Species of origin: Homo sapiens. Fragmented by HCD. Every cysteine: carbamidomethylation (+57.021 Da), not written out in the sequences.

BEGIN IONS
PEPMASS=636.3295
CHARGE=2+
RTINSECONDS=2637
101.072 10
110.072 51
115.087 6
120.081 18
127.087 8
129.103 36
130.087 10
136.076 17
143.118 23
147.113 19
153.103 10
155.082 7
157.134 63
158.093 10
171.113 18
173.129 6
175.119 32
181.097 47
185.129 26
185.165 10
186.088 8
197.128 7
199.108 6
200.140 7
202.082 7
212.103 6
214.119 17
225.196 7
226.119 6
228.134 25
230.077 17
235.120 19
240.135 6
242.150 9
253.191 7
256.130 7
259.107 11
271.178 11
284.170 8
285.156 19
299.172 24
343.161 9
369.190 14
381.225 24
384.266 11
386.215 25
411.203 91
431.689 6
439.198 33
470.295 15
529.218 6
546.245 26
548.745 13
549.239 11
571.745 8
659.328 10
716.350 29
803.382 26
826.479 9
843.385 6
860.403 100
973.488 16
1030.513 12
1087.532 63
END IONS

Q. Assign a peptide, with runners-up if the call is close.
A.
1) ALGGLGSGICPNR (prob. 99%)

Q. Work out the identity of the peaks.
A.
| m/z | ion |
|---|---|
| 143.118 | internal LG-28 |
| 157.134 | a2 |
| 158.093 | y1-17 |
| 171.113 | internal LG |
| 175.119 | y1 |
| 185.129 | b2 |
| 202.082 | internal GSG |
| 212.103 | internal PN |
| 228.134 | internal LGG |
| 242.150 | b3 |
| 271.178 | a4 |
| 285.156 | internal GGLG |
| 299.172 | b4 |
| 369.190 | y3-17 |
| 386.215 | y3 |
| 529.218 | y4-17 |
| 546.245 | y4 |
| 659.328 | y5 |
| 716.350 | y6 |
| 803.382 | y7 |
| 843.385 | y8-17 |
| 860.403 | y8 |
| 973.488 | y9 |
| 1030.513 | y10 |
| 1087.532 | y11 |

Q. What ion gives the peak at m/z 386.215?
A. The ion y3 accounts for m/z 386.215: the last 3 residues (PNR), charge 1+.

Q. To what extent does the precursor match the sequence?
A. Theoretical m/z 636.3299; mass error -0.6 ppm.